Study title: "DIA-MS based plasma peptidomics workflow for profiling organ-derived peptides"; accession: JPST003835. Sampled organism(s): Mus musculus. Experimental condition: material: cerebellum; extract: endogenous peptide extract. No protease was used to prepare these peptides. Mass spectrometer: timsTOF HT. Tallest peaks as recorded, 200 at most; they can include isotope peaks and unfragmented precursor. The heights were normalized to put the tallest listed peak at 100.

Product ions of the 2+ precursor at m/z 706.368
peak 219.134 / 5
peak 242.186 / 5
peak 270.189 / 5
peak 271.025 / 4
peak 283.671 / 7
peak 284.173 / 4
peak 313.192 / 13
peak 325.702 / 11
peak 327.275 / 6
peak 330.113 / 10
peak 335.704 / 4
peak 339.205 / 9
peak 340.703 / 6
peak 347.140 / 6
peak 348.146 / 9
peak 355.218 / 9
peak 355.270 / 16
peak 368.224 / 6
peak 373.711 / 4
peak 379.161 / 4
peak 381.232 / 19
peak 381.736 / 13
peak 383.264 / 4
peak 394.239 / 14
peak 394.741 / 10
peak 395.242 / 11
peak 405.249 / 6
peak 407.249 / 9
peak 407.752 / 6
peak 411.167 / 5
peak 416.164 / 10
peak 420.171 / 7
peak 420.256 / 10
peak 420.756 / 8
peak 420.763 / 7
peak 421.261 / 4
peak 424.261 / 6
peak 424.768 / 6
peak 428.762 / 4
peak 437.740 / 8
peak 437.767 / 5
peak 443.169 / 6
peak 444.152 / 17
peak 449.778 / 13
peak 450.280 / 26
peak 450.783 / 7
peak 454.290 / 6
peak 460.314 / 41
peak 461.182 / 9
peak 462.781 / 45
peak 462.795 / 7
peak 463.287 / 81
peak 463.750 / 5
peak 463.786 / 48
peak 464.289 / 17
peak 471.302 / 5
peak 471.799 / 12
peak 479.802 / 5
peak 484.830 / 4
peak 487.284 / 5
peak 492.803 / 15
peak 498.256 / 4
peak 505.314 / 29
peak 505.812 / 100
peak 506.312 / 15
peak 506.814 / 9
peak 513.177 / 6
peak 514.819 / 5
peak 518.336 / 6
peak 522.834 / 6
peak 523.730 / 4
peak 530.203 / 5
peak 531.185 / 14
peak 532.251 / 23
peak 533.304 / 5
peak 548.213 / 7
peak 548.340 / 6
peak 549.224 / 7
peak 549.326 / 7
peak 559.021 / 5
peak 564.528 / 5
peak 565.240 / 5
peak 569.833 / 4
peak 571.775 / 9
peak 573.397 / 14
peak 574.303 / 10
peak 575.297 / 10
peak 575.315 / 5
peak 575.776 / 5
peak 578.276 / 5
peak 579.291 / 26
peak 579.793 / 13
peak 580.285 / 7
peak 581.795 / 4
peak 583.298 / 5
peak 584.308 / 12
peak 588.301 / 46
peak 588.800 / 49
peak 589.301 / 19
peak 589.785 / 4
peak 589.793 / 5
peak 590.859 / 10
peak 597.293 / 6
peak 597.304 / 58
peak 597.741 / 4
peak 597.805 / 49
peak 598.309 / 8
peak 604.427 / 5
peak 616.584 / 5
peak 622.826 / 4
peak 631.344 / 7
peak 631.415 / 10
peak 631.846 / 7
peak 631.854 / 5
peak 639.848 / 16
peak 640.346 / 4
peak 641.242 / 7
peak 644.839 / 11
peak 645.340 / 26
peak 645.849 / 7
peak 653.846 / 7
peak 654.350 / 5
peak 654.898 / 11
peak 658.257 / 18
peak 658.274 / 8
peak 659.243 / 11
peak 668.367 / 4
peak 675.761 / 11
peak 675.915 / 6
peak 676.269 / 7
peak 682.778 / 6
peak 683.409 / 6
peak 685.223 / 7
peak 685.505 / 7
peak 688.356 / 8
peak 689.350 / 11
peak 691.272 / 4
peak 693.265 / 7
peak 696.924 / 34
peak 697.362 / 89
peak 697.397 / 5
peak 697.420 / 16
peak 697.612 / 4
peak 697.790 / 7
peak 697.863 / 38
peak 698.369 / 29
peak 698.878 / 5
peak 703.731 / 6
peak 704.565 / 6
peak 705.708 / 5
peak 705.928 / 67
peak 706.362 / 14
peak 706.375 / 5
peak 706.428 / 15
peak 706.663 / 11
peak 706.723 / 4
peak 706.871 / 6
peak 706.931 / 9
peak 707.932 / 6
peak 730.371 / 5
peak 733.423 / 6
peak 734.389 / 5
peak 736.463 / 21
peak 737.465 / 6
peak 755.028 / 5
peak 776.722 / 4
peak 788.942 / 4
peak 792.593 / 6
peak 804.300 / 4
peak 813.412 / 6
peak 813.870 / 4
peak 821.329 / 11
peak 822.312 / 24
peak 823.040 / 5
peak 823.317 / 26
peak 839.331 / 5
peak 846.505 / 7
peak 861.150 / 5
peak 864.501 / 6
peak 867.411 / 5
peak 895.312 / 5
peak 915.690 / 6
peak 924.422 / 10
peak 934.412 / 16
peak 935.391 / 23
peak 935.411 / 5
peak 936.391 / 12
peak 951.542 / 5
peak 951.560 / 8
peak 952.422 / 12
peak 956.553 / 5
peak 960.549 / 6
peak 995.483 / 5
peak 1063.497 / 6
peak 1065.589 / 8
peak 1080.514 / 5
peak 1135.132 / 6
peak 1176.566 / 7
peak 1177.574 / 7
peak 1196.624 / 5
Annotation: y2 +LS = 219.134 | y4 +KL = 460.314 | y5 +L = 573.397 | y6 +Y = 736.463 | y8 +SQ = 951.560 | y9 +N = 1065.589 | y9(2+) = 533.304 | b3 +QSM = 347.140 | b4 +N = 461.182 | b5 +S = 548.213 | b7 +QY = 839.331 | b8 +L = 952.422 | b9 +K = 1080.514 | b10(2+) +L = 597.304 | b11(2+) +L = 653.846 | y7-H2O = 846.505 | b3-NH3 = 330.113 | b4-H2O = 443.169 | b4-NH3 = 444.152 | b5-H2O = 530.203 | b5-NH3 = 531.185 | b6-H2O = 658.257 | b6-NH3 = 659.243 | b7-H2O = 821.329 | b7-NH3 = 822.312 | b8-H2O = 934.412 | b8-NH3 = 935.391 | b9-NH3 = 1063.497 | b9-NH3(2+) = 532.251 | b10-NH3 = 1176.566 | b10-H2O(2+) = 588.301 | b11-H2O(2+) = 644.839 | a8 = 924.422 | parent-H2O(2+) = 697.362 | LK internal = 242.186 | LKL internal = 355.270 | SQY internal = 379.161 | YLK internal = 405.249 | YLKL internal = 518.336 | b10-H2O(2+) 13C = 588.800 | b10-H2O(2+) 13C2 = 589.301 | b10(2+) 13C = 597.805 | b10(2+) 13C2 = 598.309 | b11(2+) 13C = 654.350 | y6 13C = 737.465 | b7-NH3 13C = 823.317 | b8-H2O 13C = 935.411 | b8-NH3 13C = 936.391 | b10-NH3 13C = 1177.574
ID: QSMNSQYLKLLS (prob. 0.99)
Formula: C61H102N16O20S
Monoisotopic mass: 1410.7177 Da
Share of listed intensity explained: 34%
Bond coverage: 9 of 11
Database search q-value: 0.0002
Organism: Mus musculus
Measured neutral mass: 1410.721 Da